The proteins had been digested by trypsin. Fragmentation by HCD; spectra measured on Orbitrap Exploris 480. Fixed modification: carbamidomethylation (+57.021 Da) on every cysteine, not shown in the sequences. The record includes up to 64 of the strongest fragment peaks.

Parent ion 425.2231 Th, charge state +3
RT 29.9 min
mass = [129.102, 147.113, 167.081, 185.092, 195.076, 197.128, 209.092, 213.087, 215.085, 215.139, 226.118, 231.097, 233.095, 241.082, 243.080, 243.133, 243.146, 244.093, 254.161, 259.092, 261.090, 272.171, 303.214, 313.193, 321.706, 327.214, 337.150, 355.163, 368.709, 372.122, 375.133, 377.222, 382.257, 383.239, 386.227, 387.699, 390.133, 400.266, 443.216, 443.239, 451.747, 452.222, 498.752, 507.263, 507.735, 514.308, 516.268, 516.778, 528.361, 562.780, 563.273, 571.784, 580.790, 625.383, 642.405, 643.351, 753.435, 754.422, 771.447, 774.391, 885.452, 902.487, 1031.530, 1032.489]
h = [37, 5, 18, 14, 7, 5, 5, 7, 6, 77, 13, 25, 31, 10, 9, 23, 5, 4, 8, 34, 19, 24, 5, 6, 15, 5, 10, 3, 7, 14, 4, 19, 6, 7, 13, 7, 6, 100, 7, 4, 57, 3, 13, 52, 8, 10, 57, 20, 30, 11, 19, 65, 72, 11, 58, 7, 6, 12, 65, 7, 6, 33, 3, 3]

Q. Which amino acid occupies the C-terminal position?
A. K, lysine.

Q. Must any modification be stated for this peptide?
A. None.

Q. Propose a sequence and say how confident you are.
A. LEEMENKPRK (confidence 99%)

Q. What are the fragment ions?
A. y1 147.113; y2 303.214; y3 400.266; y4 528.361; y5 642.405; y5++ 321.706; y6 771.447; y6++ 386.227; y7 902.487; y7++ 451.747; y8 1031.530; y8++ 516.268; y9++ 580.790; b2 243.133; y1-H2O 129.102; y3-H2O 382.257; y3-NH3 383.239; y5-NH3 625.383; y5-NH3++ 313.193; y6-H2O 753.435; y6-NH3 754.422; y6-H2O++ 377.222; y7-NH3 885.452; y7-NH3++ 443.239; y8-H2O++ 507.263; y9-H2O++ 571.784; a2 215.139; int. EE-CO 231.097; int. EM-CO 233.095; int. EE-H2O 241.082; int. EM-H2O 243.080; int. NK 243.146; int. EN 244.093; int. PR 254.161; int. EE 259.092; int. EM 261.090; int. EEM-H2O 372.122; int. MEN 375.133; int. EEM 390.133

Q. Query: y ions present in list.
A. y1, y2, y3, y4, y5, y6, y7, y8 and y9.